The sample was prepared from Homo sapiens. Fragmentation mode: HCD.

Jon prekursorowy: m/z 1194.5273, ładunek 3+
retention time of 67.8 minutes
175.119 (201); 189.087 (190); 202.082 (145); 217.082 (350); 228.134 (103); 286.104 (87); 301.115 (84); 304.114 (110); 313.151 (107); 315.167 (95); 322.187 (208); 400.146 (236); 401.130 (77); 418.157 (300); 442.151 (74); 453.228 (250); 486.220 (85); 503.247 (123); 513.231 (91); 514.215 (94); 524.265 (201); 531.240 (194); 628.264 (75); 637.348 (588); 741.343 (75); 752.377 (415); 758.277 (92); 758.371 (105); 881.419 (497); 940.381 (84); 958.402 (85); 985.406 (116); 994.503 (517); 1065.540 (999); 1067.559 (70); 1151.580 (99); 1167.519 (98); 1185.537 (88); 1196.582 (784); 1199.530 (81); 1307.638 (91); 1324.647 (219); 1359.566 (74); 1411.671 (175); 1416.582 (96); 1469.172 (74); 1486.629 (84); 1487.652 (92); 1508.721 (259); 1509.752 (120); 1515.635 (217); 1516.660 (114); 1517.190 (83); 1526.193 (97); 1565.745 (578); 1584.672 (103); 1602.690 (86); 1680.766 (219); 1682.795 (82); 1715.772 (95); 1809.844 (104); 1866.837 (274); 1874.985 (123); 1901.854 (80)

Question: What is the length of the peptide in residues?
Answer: 33 residues long.

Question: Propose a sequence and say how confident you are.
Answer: SESNINLC(cam)GSHC(cam)GVSIGEDGPSQMALEDLAMFR
Confidence: 99%

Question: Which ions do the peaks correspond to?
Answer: 175.119 (y1+) | 189.087 (a2+) | 202.082 (internal SN) | 217.082 (b2+) | 228.134 (internal NI) | 286.104 (b3-H2O+) | 304.114 (b3+) | 313.151 (internal PSQ) | 315.167 (internal SNI) | 322.187 (y2+) | 400.146 (b4-H2O+) | 401.130 (b4-NH3+) | 418.157 (b4+) | 442.151 (internal C(cam)GSH) | 453.228 (y3+) | 503.247 (a5+) | 513.231 (b5-H2O+) | 514.215 (b5-NH3+) | 524.265 (y4+) | 531.240 (b5+) | 628.264 (b6-NH3+) | 637.348 (y5+) | 741.343 (b7-NH3+) | 752.377 (y6+) | 758.371 (b7+) | 881.419 (y7+) | 958.402 (b9-NH3+) | 994.503 (y8+) | 1065.540 (y9+) | 1196.582 (y10+) | 1324.647 (y11+) | 1411.671 (y12+) | 1508.721 (y13+) | 1515.635 (b14+) | 1565.745 (y14+) | 1680.766 (y15+) | 1866.837 (y17+)

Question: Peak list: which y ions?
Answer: y1, y2, y3, y4, y5, y6, y7, y8, y9, y10, y11, y12, y13, y14, y15 and y17.

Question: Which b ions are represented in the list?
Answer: b2, b3, b4, b5, b7 and b14.